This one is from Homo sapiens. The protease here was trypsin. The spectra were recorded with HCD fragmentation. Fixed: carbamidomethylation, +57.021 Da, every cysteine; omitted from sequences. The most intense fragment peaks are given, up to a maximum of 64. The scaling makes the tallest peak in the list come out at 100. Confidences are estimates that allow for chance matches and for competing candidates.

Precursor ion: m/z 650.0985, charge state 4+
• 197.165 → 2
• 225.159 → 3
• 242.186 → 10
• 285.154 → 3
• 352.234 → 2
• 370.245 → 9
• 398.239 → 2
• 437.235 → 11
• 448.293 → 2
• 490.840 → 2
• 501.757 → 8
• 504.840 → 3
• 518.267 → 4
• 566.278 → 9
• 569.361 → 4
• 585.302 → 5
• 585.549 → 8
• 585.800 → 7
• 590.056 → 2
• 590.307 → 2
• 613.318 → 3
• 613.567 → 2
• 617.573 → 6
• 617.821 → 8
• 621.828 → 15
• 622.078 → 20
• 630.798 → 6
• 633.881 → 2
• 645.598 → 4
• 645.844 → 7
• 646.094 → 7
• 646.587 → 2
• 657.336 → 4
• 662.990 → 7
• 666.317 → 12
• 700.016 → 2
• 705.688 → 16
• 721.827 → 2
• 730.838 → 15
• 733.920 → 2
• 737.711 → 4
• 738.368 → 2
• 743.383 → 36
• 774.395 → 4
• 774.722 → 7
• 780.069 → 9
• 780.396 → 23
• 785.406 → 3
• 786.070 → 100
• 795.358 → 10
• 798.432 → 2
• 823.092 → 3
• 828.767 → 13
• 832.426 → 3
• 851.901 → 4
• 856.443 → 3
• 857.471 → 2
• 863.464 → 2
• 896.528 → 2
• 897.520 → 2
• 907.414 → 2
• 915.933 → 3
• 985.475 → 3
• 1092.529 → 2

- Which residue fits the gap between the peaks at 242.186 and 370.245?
  The match is glutamine (Q): gap 128.059, residue mass 128.059.

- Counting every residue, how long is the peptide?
  Its length is 22 residues.

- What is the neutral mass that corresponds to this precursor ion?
  Computed: 2596.365 Da. Method: (m/z − 1.00728) × 4.

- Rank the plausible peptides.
  LKQLKRQLEEAEEEAQRANASR
ID confidence: confident, 99%
Other contenders: none found

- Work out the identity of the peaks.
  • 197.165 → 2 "unknown"
• 225.159 → 3 "b2-NH3"
• 242.186 → 10 "b2"
• 285.154 → 3 "unknown"
• 352.234 → 2 "b3-H2O"
• 370.245 → 9 "b3"
• 398.239 → 2 "unknown"
• 437.235 → 11 "y8 2+"
• 448.293 → 2 "b7 2+"
• 490.840 → 2 "unknown"
• 501.757 → 8 "y9 2+"
• 504.840 → 3 "b8 2+"
• 518.267 → 4 "y5"
• 566.278 → 9 "y10 2+"
• 569.361 → 4 "b9 2+"
• 585.302 → 5 "unknown"
• 585.549 → 8 "unknown"
• 585.800 → 7 "unknown"
• 590.056 → 2 "unknown"
• 590.307 → 2 "unknown"
• 613.318 → 3 "unknown"
• 613.567 → 2 "unknown"
• 617.573 → 6 "unknown"
• 617.821 → 8 "unknown"
• 621.828 → 15 "y21 4+"
• 622.078 → 20 "y21 4+ isotope"
• 630.798 → 6 "y11 2+"
• 633.881 → 2 "b10 2+"
• 645.598 → 4 "prec-H2O 4+"
• 645.844 → 7 "prec-NH3 4+"
• 646.094 → 7 "prec-NH3 4+ isotope"
• 646.587 → 2 "unknown"
• 657.336 → 4 "y6-NH3"
• 662.990 → 7 "y17 3+"
• 666.317 → 12 "y12 2+"
• 700.016 → 2 "unknown"
• 705.688 → 16 "y18 3+"
• 721.827 → 2 "y13-H2O 2+"
• 730.838 → 15 "y13 2+"
• 733.920 → 2 "b12 2+"
• 737.711 → 4 "unknown"
• 738.368 → 2 "unknown"
• 743.383 → 36 "y19 3+"
• 774.395 → 4 "unknown"
• 774.722 → 7 "unknown"
• 780.069 → 9 "unknown"
• 780.396 → 23 "unknown"
• 785.406 → 3 "y7-NH3"
• 786.070 → 100 "y20 3+"
• 795.358 → 10 "y14 2+"
• 798.432 → 2 "unknown"
• 823.092 → 3 "unknown"
• 828.767 → 13 "y21 3+"
• 832.426 → 3 "unknown"
• 851.901 → 4 "y15 2+"
• 856.443 → 3 "y8-NH3"
• 857.471 → 2 "unknown"
• 863.464 → 2 "unknown"
• 896.528 → 2 "unknown"
• 897.520 → 2 "unknown"
• 907.414 → 2 "y16-NH3 2+"
• 915.933 → 3 "y16 2+"
• 985.475 → 3 "y9-NH3"
• 1092.529 → 2 "unknown"